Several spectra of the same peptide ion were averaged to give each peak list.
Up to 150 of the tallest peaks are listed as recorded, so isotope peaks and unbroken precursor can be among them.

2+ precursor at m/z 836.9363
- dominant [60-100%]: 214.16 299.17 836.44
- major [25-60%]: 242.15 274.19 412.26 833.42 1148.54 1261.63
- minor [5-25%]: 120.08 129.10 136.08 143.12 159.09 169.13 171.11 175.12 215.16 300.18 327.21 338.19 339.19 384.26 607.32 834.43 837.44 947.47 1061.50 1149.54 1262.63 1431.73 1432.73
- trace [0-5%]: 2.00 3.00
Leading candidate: (cam)-AIGIISNNPEFADVR
Conf.: 0.99
PTMs: carbamidomethylation on the N-terminus; Share of listed intensity explained: 80%; Backbone bonds with an ion: 10 of 14; Taxon: Escherichia coli
Fragment ions: [(299.17, "b3"), (214.16, "a2"), (274.19, "y2"), (1148.54, "y10"), (412.26, "b4"), (1261.63, "y11"), (242.15, "b2"), (833.42, "y7"), (1431.73, "y13"), (175.12, "y1"), (1149.54, "y10 iso1"), (1432.73, "y13 iso1"), (1262.63, "y11 iso1"), (384.26, "a4"), (143.12, "int IG-CO"), (120.08, "imm. F"), (300.18, "b3 iso1"), (947.47, "y8"), (1061.50, "y9"), (834.43, "y7 iso1"), (607.32, "y5"), (171.11, "int IG"), (215.16, "a2 iso1")]

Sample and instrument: Source species: Escherichia coli. Acquired with HCD fragmentation.